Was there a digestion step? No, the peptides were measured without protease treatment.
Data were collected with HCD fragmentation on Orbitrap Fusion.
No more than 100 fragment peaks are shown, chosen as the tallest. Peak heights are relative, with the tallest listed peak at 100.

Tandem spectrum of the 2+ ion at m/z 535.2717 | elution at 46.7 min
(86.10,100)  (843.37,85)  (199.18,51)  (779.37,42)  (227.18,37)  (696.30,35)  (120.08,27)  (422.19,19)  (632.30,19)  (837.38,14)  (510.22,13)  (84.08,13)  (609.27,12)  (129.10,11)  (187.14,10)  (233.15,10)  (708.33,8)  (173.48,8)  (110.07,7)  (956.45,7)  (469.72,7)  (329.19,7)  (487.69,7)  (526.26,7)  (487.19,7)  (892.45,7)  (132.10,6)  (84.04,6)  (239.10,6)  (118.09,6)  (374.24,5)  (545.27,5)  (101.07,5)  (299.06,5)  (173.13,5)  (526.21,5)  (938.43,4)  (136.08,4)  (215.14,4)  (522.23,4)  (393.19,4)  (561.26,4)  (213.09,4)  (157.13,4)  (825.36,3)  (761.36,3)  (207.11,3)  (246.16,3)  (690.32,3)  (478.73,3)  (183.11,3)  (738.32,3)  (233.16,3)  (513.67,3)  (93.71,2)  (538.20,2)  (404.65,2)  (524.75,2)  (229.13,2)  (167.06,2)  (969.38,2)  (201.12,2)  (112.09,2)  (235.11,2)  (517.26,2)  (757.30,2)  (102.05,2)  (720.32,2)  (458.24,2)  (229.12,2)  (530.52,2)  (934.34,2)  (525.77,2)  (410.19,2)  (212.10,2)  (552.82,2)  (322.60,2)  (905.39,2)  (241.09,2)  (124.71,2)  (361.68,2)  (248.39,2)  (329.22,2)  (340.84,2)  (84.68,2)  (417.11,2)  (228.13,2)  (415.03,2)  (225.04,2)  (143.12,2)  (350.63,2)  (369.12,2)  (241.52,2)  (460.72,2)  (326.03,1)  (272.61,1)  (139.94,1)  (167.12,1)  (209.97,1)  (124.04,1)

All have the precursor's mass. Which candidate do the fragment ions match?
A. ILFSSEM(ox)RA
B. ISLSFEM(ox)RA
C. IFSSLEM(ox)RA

Option A: ILFSSEM(ox)RA.

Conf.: very high
Assigned peaks:
y2 246.16
y3 393.19
y4 522.23
y5 609.27
y6 696.30
y7 843.37
y7++ 422.19
y8 956.45
y8++ 478.73
b2 227.18
b3 374.24
y2-NH3 229.13
y3-CH4SO 329.19
y4-CH4SO 458.24
y5-CH4SO 545.27
y6-CH4SO 632.30
y7-CH4SO 779.37
y7-H2O 825.36
y8-CH4SO 892.45
y8-H2O 938.43
y8-H2O++ 469.72
a2 199.18
prec-H2O++ 526.26
internal FS-CO 207.11
internal FS 235.11
Imm-E-H2O 84.04
Imm-L/I 86.10
Imm-E 102.05
Imm-R-NH3 112.09
Imm-F 120.08